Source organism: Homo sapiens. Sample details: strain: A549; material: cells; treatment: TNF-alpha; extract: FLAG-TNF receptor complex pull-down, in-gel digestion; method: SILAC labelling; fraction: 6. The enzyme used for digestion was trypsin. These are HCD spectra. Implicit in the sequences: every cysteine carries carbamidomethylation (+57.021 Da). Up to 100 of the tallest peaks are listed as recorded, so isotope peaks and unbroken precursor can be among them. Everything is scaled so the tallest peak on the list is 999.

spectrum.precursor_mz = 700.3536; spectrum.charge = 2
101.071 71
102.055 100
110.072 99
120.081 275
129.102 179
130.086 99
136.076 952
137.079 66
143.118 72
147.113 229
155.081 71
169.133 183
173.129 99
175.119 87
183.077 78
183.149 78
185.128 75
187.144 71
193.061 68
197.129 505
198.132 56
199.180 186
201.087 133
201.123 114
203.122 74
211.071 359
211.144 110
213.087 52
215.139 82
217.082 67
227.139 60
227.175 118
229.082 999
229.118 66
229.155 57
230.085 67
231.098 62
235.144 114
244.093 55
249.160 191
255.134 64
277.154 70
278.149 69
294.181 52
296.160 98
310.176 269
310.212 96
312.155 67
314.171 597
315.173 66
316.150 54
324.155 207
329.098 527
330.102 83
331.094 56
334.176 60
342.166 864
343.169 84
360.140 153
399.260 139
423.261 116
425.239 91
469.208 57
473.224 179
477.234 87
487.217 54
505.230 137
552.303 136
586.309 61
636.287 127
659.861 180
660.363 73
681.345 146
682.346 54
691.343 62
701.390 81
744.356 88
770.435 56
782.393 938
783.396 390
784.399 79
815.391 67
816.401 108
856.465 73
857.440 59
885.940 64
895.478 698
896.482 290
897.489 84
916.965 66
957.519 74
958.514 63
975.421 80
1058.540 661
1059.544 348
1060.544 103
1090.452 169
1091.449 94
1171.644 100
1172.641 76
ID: [Acetyl]-EGLYITEEIYK
Chance of being right: 99%
PTMs: acetylation on the N-terminus
Molecular formula: C65H98N12O22
Calculated mass: 1398.6919 Da
Mass error: +0.6 ppm
Bond coverage: 9 of 10
Precursor neutral mass: 1398.693 Da
Order not fixed by the main ion series: E1-G2
Peak identities: 102.055 E immonium, 129.102 y1-18, 130.086 y1-17, 136.076 Y immonium, 137.079 Y immonium M+1, 147.113 y1, 187.144 int. IT-28, 197.129 int. IT-18, 198.132 int. IT-18 M+1, 201.087 a2, 211.071 b2-18, 213.087 int. TE-18, 215.139 int. IT, 229.082 b2, 230.085 b2 M+1, 231.098 int. TE, 249.160 int. LY-28, 277.154 int. LY, 310.176 y2, 314.171 a3, 315.173 a3 M+1, 324.155 b3-18, 334.176 int. GLY, 342.166 b3, 343.169 b3 M+1, 360.140 int. TEE, 423.261 y3, 473.224 int. ITEE, 477.234 a4, 487.217 b4-18, 505.230 b4, 552.303 y4, 681.345 y5, 682.346 y5 M+1, 691.343 precursor-18^2, 782.393 y6, 783.396 y6 M+1, 784.399 y6 M+2, 895.478 y7, 896.482 y7 M+1, 897.489 y7 M+2, 1058.540 y8, 1059.544 y8 M+1, 1060.544 y8 M+2